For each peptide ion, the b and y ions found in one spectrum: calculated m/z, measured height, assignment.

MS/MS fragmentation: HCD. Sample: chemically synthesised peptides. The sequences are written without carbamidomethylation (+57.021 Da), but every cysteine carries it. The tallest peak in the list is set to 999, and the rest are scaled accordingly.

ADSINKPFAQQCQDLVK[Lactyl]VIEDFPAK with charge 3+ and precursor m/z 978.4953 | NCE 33
(147.11,999)(y1) (187.07,897)(b2) (218.15,386)(y2) (274.10,352)(b3) (315.17,358)(b6^2) (315.20,778)(y3) (462.27,643)(y4) (629.33,199)(b6) (706.34,314)(y6) (819.42,599)(y7)
(918.49,414)(y8) (1118.61,513)(y9) (1179.09,891)(b20^2) (1217.68,322)(y10)

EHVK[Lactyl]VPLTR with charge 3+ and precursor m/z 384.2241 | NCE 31
(134.06,1)(b2^2) (175.12,197)(y1) (243.66,340)(y4^2) (267.11,152)(b2) (276.17,142)(y2) (283.65,92)(b4^2) (293.19,6)(y5^2) (366.18,306)(b3) (381.71,71)(b6^2) (389.25,233)(y3)
(393.25,1)(y6^2) (438.25,7)(b7^2) (486.30,999)(y4) (566.29,610)(b4) (585.37,10)(y5) (875.50,1)(b7)

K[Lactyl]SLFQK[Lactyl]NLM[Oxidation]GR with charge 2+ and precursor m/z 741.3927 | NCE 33
(175.12,545)(y1) (232.14,262)(y2) (288.16,664)(b2) (379.18,262)(y3) (401.24,999)(b3) (492.26,148)(y4) (548.31,93)(b4) (606.30,351)(y5) (806.42,465)(y6) (934.48,537)(y7)
(1081.55,724)(y8) (1194.63,377)(y9) (1281.66,345)(y10)

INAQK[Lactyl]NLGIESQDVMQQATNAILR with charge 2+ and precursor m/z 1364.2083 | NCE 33
(175.12,999)(y1) (228.13,349)(b2) (288.20,337)(y2) (299.17,409)(b3) (401.29,186)(y3) (427.23,191)(b4) (627.35,219)(b5) (687.41,354)(y6) (758.45,422)(y7) (886.51,344)(y8)
(937.48,200)(y17^2) (1014.57,386)(y9) (1145.61,607)(y10) (1244.68,408)(y11) (1359.70,220)(y12) (1487.76,227)(y13) (1574.80,519)(y14) (1703.84,537)(y15) (1873.94,651)(y17)

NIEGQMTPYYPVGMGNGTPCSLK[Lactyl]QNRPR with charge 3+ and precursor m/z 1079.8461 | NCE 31
(175.12,695)(y1) (228.13,999)(b2) (272.17,187)(y2) (335.69,52)(y5^2) (357.18,847)(b3) (414.20,121)(b4) (542.26,257)(b5) (542.32,52)(y4) (673.30,231)(b6) (743.38,30)(y12^2)
(774.35,170)(b7) (800.40,85)(y13^2) (922.95,69)(y16^2) (1102.54,134)(y19^2) (1184.07,65)(y20^2) (1441.18,275)(y25^2) (1656.82,111)(y14)

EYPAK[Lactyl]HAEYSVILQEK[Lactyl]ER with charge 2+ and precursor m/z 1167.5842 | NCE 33
(175.12,479)(y1) (504.28,169)(y3) (633.32,206)(y4) (798.38,189)(b6) (837.43,252)(y13^2) (869.42,162)(b7) (874.46,315)(y6) (987.55,291)(y7) (1021.53,547)(y16^2) (1173.65,491)(y9)
(1336.71,445)(y10) (1465.75,397)(y11) (1536.79,999)(y12) (1673.85,240)(y13)

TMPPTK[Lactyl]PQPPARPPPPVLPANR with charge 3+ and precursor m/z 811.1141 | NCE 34
(175.12,182)(y1) (233.10,75)(b2) (432.26,18)(y8^2) (457.25,28)(y4) (480.78,24)(y9^2) (529.31,40)(y10^2) (739.93,242)(y14^2) (766.46,29)(y7) (852.49,999)(y16^2) (863.51,37)(y8)
(931.50,30)(b17^2) (952.55,119)(y17^2) (1003.07,148)(y18^2) (1051.60,475)(y19^2) (1057.62,197)(y10) (1100.12,361)(y20^2)

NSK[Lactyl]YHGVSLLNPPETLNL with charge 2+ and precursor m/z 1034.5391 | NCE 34
(246.14,172)(y2) (402.20,265)(b3) (565.26,114)(b4) (586.31,118)(b10^2) (686.37,104)(y6) (702.32,265)(b5) (759.34,310)(b6) (783.42,999)(y7) (858.41,364)(b7) (945.44,272)(b8)
(1058.53,150)(b9) (1171.61,208)(b10) (1285.65,400)(b11)